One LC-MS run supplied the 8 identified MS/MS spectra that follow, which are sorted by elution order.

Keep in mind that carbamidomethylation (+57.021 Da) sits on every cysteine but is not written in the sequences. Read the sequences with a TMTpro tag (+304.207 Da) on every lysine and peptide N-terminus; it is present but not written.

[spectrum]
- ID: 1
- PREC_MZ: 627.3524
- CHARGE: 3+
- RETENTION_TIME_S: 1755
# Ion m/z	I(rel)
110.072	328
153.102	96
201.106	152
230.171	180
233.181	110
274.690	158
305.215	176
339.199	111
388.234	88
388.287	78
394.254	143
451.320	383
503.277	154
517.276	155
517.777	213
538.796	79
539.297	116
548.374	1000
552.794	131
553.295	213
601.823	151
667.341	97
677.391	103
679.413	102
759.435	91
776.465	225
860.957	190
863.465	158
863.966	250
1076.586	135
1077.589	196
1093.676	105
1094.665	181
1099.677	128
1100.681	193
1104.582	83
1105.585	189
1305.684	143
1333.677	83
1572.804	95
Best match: RSEVPCAPMPK, 99%
Theoretical neutral mass: 1879.0305 Da | Precursor error: +2.6 ppm | Matched intensity: 41% | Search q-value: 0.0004 | From protein: Ribonucleases P/MRP protein subunit POP1 (POP1, Q99575)
Identified fragments: 548.37 is y2, 451.32 is y1, 776.47 is b4, 305.22 is whole tag, 274.69 is y2^2, 517.28 is b6^2, 1076.59 is a7, 552.79 is b7^2, 339.20 is b3^2, 677.39 is b3, 679.41 is y3, 759.44 is b4-NH3, 1104.58 is b7

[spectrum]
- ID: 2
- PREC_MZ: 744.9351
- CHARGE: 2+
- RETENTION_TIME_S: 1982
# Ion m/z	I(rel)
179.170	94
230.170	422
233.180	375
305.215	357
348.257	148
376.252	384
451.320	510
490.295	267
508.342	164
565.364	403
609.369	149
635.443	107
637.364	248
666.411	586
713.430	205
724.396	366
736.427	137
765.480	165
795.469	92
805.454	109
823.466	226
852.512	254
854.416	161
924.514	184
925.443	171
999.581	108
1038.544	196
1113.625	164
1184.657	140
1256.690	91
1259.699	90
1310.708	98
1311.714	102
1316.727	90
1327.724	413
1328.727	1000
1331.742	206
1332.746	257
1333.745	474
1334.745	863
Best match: GCFGQAIK, 90%
Theoretical neutral mass: 1487.8416 Da | Precursor error: +9.5 ppm | Matched intensity: 13% | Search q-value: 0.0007 | From protein: LIM domain kinase 1 (LIMK1, P53667)
Identified fragments: 451.32 is y1, 305.22 is whole tag, 1038.54 is b7, 854.42 is b5, 635.44 is y3

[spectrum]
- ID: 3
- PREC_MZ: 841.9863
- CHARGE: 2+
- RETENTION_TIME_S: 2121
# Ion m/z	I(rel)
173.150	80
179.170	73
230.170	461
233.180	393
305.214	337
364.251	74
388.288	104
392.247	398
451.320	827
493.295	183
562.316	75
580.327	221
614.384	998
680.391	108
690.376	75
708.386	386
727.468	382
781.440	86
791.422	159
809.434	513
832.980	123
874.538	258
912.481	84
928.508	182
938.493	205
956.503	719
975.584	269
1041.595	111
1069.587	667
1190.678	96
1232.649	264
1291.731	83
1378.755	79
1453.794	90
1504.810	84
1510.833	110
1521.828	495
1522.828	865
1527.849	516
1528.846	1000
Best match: STSQTFIYK, 99%
Theoretical neutral mass: 1681.9536 Da | Precursor error: +2.6 ppm | Matched intensity: 64% | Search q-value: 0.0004 | From protein: Lysine-specific histone demethylase 1A (KDM1A, O60341)
Identified fragments: 614.38 is y2, 451.32 is y1, 956.50 is b6, 1069.59 is b7, 809.43 is b5, 392.25 is b1, 708.39 is b4, 727.47 is y3, 305.21 is whole tag, 975.58 is y5, 1232.65 is b8, 874.54 is y4, 580.33 is b3, 938.49 is b6-H2O, 493.30 is b2, 928.51 is a6, 791.42 is b5-H2O, 832.98 is parent-H2O^2, 1041.60 is a7, 680.39 is a4, 1190.68 is y7, 781.44 is a5, 1291.73 is y8, 690.38 is b4-H2O, 562.32 is b3-H2O, 364.25 is a1

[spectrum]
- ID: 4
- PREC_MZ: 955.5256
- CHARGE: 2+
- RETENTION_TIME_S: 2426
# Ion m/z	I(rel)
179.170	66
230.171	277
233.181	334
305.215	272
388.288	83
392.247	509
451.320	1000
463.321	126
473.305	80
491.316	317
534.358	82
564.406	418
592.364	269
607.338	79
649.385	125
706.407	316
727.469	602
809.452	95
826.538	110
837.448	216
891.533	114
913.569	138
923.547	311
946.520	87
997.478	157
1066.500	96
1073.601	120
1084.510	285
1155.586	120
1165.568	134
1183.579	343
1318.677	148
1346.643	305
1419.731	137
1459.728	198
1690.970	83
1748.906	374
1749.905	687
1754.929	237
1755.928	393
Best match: SVTGGMCSVYLK, 99%
Theoretical neutral mass: 1909.0298 Da | Precursor error: +3.6 ppm | Matched intensity: 68% | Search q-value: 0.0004 | From protein: Transcription elongation factor SPT5 (SUPT5H, O00267)
Identified fragments: 451.32 is y1, 727.47 is y3, 392.25 is b1, 564.41 is y2, 1183.58 is b9, 491.32 is b2, 706.41 is b5, 1346.64 is b10, 1084.51 is b8, 305.22 is whole tag, 592.36 is b3, 837.45 is b6, 1459.73 is b11, 997.48 is b7, 1318.68 is y9, 913.57 is y5, 1419.73 is y10, 1165.57 is b9-H2O, 463.32 is a2, 649.39 is b4, 1073.60 is y6, 1155.59 is a9, 826.54 is y4, 1066.50 is b8-H2O, 809.45 is a6, 946.52 is parent-H2O^2, 473.31 is b2-H2O

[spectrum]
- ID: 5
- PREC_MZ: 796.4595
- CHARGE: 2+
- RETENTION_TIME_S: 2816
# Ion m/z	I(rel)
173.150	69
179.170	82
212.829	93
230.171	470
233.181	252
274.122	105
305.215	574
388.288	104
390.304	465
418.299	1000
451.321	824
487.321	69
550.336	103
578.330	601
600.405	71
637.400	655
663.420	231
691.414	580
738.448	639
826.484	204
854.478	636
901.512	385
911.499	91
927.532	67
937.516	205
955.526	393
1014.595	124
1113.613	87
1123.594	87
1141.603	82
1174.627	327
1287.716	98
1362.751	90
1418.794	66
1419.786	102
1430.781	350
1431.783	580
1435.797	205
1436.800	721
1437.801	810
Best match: ICLYTWK, 99%
Theoretical neutral mass: 1590.9089 Da | Precursor error: -2.8 ppm | Matched intensity: 66% | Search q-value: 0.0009 | From protein: Elongator complex protein 2 (ELP2, Q6IA86)
Identified fragments: 418.30 is b1, 451.32 is y1, 637.40 is y2, 738.45 is y3, 854.48 is b4, 578.33 is b2, 691.41 is b3, 305.22 is whole tag, 390.30 is a1, 955.53 is b5, 901.51 is y4, 1174.63 is y6, 663.42 is a3, 937.52 is b5-H2O, 826.48 is a4, 1014.60 is y5, 274.12 is int(CL), 550.34 is a2, 1113.61 is a6, 1123.59 is b6-H2O, 1141.60 is b6, 927.53 is a5

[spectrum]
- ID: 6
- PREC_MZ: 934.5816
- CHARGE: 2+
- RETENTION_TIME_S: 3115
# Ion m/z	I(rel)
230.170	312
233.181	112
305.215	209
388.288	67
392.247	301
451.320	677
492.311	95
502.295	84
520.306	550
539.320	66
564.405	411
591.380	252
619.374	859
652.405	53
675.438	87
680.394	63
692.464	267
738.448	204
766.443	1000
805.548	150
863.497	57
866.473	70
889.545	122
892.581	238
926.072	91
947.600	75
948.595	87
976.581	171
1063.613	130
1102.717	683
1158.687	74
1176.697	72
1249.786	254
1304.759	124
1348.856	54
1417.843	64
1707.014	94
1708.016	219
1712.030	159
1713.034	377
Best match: SQVFPLSLQLK, 99%
Theoretical neutral mass: 1867.1428 Da | Precursor error: +3.1 ppm | Matched intensity: 81% | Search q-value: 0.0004 | From protein: Plexin-D1 (PLXND1, Q9Y4D7)
Identified fragments: 766.44 is b4, 619.37 is b3, 1102.72 is y7, 451.32 is y1, 520.31 is b2, 564.41 is y2, 392.25 is b1, 692.46 is y3, 1249.79 is y8, 591.38 is a3, 892.58 is y5, 305.22 is whole tag, 738.45 is a4, 976.58 is b6, 805.55 is y4, 1063.61 is b7, 1304.76 is b9, 492.31 is a2, 926.07 is parent-NH3^2, 675.44 is y3-NH3, 502.30 is b2-H2O, 1158.69 is b8-H2O, 1176.70 is b8, 539.32 is int(PLSLQ), 1417.84 is b10, 863.50 is b5, 1348.86 is y9, 652.41 is int(PLSLQL)

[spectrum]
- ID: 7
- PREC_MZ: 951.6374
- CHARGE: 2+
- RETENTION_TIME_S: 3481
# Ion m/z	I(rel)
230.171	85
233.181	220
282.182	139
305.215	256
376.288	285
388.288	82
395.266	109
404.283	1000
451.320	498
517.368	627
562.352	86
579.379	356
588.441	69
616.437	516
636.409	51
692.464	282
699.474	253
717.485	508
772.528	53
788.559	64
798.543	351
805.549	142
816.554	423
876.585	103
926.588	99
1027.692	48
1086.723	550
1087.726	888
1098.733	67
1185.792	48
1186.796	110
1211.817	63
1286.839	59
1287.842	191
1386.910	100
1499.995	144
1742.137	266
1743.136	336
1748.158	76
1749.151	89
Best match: VLVTVPLALLQK, 99%
Theoretical neutral mass: 1901.2575 Da | Precursor error: +1.5 ppm | Matched intensity: 70% | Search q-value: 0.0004 | From protein: Lysine-specific histone demethylase 2 (KDM1B, Q8NB78)
Identified fragments: 404.28 is b1, 517.37 is b2, 1086.72 is y7, 616.44 is b3, 717.49 is b4, 451.32 is y1, 816.55 is b5, 579.38 is y2, 798.54 is b5-H2O, 376.29 is a1, 692.46 is y3, 305.22 is whole tag, 699.47 is b4-H2O, 805.55 is y4, 282.18 is int(PLA), 395.27 is int(PLAL), 876.59 is y5, 562.35 is y2-NH3, 588.44 is a3, 788.56 is a5, 1286.84 is y9, 636.41 is int(PLALLQ), 1185.79 is y8

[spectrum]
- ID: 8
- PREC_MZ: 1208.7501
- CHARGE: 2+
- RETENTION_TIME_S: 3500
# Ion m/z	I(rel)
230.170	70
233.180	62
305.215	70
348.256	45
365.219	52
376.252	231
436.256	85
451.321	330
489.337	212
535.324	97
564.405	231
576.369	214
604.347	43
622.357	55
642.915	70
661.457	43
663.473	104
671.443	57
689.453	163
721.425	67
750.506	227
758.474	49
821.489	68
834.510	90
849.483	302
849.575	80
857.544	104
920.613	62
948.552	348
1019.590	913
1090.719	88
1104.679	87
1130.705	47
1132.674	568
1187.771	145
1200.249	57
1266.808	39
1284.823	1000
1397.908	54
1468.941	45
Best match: ALSLCVALPPGLAVSVLK, 99%
Theoretical neutral mass: 2415.4784 Da | Precursor error: +3.0 ppm | Matched intensity: 90% | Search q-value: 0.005 | From protein: MMS19 nucleotide excision repair protein homolog (MMS19, Q96T76)
Identified fragments: 1284.82 is y10, 1019.59 is b7, 1132.67 is b8, 948.55 is b6, 451.32 is y1, 849.48 is b5, 376.25 is b1, 564.41 is y2, 750.51 is y4, 576.37 is b3, 489.34 is b2, 689.45 is b4, 1187.77 is y9, 663.47 is y3, 535.32 is int(PPGLAV), 1090.72 is y8, 1104.68 is a8, 436.26 is int(PPGLA), 849.58 is y5, 642.92 is y10^2, 305.22 is whole tag, 821.49 is a5, 920.61 is y6, 671.44 is b4-H2O, 1397.91 is y11, 365.22 is int(LPPG), 348.26 is a1, 1468.94 is y12, 661.46 is a4, 1266.81 is y10-H2O

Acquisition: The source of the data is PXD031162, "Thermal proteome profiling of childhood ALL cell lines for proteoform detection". Sample species: Homo sapiens. Sample conditions: material: cells; health: childhood B cell precursor acute lymphoblastic leukemia; extract: soluble protein after heat treatment; fraction: 56. The proteins were cleaved with trypsin. Instrument = Q Exactive HF; fragmentation = HCD.